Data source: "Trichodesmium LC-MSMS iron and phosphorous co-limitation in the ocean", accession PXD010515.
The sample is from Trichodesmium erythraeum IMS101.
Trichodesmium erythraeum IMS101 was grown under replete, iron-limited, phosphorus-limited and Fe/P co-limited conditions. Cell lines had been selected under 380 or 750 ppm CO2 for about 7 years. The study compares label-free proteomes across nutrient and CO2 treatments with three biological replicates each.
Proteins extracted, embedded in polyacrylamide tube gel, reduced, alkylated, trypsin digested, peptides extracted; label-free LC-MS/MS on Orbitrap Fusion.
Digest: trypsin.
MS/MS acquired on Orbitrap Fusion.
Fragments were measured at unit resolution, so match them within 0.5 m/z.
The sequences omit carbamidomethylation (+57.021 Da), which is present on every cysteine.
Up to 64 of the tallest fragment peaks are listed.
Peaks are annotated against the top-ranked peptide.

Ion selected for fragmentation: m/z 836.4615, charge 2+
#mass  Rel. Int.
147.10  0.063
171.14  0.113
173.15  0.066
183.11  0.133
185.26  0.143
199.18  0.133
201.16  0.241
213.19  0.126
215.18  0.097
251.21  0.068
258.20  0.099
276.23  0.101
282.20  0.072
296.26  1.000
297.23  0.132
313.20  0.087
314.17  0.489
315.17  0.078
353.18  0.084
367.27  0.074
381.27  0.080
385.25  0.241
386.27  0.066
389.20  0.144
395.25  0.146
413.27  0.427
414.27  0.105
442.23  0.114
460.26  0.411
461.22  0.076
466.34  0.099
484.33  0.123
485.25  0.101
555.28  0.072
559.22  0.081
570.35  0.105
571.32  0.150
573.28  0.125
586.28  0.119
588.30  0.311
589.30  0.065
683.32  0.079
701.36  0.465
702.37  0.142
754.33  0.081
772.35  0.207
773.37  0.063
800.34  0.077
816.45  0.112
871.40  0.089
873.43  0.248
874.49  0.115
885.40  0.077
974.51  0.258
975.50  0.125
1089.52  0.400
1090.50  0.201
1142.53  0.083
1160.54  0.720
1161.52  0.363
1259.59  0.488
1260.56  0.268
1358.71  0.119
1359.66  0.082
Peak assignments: 147.10: y_1+ | 173.15: a_2+ | 183.11: b_2-H2O+ | 201.16: b_2+ | 258.20: y_2-H2O+ | 276.23: y_2+ | 296.26: b_3-H2O+ | 314.17: b_3+ | 385.25: a_4+ | 389.20: y_3+ | 395.25: b_4-H2O+ | 413.27: b_4+ | 414.27: b_4+ M+1 | 442.23: y_4-H2O+ | 460.26: y_4+ | 461.22: y_4+ M+1 | 484.33: a_5+ | 555.28: a_6+ | 570.35: y_5-H2O+ | 571.32: y_5-NH3+ | 588.30: y_5+ | 589.30: y_5+ M+1 | 683.32: y_6-H2O+ | 701.36: y_6+ | 702.37: y_6+ M+1 | 816.45: y_7+ | 873.43: y_8+ | 874.49: y_8+ M+1 | 974.51: y_9+ | 975.50: y_9+ M+1 | 1089.52: y_10+ | 1090.50: y_10+ M+1 | 1142.53: y_11-H2O+ | 1160.54: y_11+ | 1161.52: y_11+ M+1 | 1259.59: y_12+ | 1260.56: y_12+ M+1 | 1358.71: y_13+ | 1359.66: y_13+ M+1
Best match: VTIVVADTGDIQAIEK [firm]
Mods: none; Mass error: -0.4 ppm; Cleavages seen: 14 of 15; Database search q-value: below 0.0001; From protein: Transaldolase (tal, Q119R0); Residues whose order the peaks leave open: V1-T2